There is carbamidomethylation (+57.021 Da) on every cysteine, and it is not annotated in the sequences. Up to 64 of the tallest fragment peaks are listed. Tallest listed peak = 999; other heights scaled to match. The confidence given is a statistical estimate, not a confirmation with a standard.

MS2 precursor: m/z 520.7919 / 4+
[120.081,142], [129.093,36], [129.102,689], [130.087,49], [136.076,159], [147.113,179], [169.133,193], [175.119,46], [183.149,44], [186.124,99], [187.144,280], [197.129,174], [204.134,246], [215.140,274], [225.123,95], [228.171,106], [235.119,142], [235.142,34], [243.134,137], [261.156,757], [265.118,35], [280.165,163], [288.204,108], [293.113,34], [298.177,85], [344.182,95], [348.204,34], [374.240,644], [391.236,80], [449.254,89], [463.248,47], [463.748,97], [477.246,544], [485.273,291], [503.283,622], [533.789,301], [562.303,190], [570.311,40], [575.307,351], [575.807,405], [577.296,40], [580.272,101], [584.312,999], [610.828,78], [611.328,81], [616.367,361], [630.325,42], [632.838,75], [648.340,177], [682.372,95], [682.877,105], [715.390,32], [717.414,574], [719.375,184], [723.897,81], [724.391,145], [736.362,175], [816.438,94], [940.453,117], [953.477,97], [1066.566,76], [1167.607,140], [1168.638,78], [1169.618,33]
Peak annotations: 147.113 -> y1+; 204.134 -> y2+; 261.156 -> y3+; 374.240 -> y4+; 503.283 -> y5+; 616.367 -> y6+; 717.414 -> y7+; 228.171 -> b2+; 391.236 -> b3+; 577.296 -> b5+; 648.340 -> b6+; 719.375 -> b7+; 953.477 -> b9+; 477.246 -> b9++; 1066.566 -> b10+; 533.789 -> b10++; 1167.607 -> b11+; 584.312 -> b11++; 632.838 -> b12++; 682.372 -> b13++; 129.102 -> y1-H2O+; 130.087 -> y1-NH3+; 186.124 -> y2-H2O+; 485.273 -> y5-H2O+; 630.325 -> b6-H2O+; 575.307 -> b11-H2O++; 723.897 -> b14-H2O++; 169.133 -> internal PV-CO; 187.144 -> internal LT-CO; 197.129 -> internal PV; 215.140 -> internal LT; 225.123 -> internal LE-H2O; 235.119 -> internal PH; 243.134 -> internal LE; 265.118 -> internal YE-CO; 280.165 -> internal TPV-H2O; 293.113 -> internal YE; 298.177 -> internal TPV; 344.182 -> internal TLE; 348.204 -> internal PHL; 449.254 -> internal PHLT; 136.076 -> immonium Y; 575.807 -> b11-H2O++ M+1; 682.877 -> b13++ M+1
Ranked matches:
1. KVYEGAAPHLTPVTLELGGK (confidence 0.99)
PTMs: none; Intensity explained: 86%; Observed mass: 2079.138 Da

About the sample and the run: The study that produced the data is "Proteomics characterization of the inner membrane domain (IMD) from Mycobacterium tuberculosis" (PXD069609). The sample was taken from Mycobacterium tuberculosis TBR27. Sample details: material: inner membrane domain fraction; medium: Middlebrook 7H9 with OADC. Protein cleavage by trypsin. Run on Q Exactive.